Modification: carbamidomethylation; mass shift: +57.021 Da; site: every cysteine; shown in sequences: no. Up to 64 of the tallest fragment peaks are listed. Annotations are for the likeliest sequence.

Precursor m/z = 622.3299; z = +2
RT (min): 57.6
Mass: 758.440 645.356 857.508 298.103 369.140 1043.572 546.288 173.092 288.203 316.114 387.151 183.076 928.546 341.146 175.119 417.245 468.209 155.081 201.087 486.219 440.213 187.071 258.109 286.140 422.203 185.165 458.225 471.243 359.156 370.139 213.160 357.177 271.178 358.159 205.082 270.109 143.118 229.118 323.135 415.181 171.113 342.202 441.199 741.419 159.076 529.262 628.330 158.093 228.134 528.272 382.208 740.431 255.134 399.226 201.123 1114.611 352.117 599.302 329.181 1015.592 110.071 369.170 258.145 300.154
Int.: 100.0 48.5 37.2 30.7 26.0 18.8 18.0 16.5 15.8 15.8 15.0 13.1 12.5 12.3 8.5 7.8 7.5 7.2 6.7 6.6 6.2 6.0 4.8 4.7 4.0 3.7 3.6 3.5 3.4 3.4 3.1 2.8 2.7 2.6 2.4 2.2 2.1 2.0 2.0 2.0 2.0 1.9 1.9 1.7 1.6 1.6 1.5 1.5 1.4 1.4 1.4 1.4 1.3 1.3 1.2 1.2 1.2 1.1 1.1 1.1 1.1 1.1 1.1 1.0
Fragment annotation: 175.119 [y1], 288.203 [y2], 417.245 [y3], 546.288 [y4], 645.356 [y5], 758.440 [y6], 857.508 [y7], 928.546 [y8], 1043.572 [y9], 1114.611 [y10], 201.087 [b2], 316.114 [b3], 387.151 [b4], 486.219 [b5], 599.302 [b6], 158.093 [y1-NH3], 271.178 [y2-NH3], 528.272 [y4-H2O], 529.262 [y4-NH3], 628.330 [y5-NH3], 740.431 [y6-H2O], 741.419 [y6-NH3], 183.076 [b2-H2O], 298.103 [b3-H2O], 369.140 [b4-H2O], 468.209 [b5-H2O], 173.092 [a2], 359.156 [a4], 458.225 [a5], 143.118 [int AV-CO], 159.076 [int AD-CO], 171.113 [int AV], 185.165 [int VI-CO], 187.071 [int AD], 201.123 [int VE-CO], 213.160 [int VI], 229.118 [int VE], 258.109 [int ADA], 286.140 [int DAV], 342.202 [int IVE], 357.177 [int ADAV], 358.159 [int VEE], 399.226 [int DAVI], 471.243 [int IVEE]
Ranking:
* EADAVIVEEIR (confidence 99%)
Modifications: none | Chemical formula: C53H90N14O20 | Mass error: -0.3 ppm | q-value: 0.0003 | Observed mass: 1242.645 Da | Residues the ladder does not order: none

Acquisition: Peptides were generated by digestion with trypsin. Note that the data were acquired on Orbitrap Exploris 480 with HCD fragmentation.